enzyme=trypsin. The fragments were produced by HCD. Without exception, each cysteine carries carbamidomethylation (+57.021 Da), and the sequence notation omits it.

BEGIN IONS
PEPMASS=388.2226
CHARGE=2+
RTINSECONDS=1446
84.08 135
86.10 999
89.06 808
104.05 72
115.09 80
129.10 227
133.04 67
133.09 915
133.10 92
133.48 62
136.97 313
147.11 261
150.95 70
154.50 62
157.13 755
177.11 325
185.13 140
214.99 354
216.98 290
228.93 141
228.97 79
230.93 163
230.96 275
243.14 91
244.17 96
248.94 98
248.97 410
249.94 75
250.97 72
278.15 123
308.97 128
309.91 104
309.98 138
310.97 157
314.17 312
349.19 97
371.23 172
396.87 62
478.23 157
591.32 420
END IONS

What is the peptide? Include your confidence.
AIIEAMK, probability 98%

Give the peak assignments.
- 84.08: imm. K-NH3
- 86.10: imm. L/I
- 104.05: imm. M
- 129.10: y1-H2O
- 147.11: y1
- 157.13: a2
- 185.13: b2
- 278.15: y2
- 314.17: internal-IEA
- 349.19: y3
- 478.23: y4
- 591.32: y5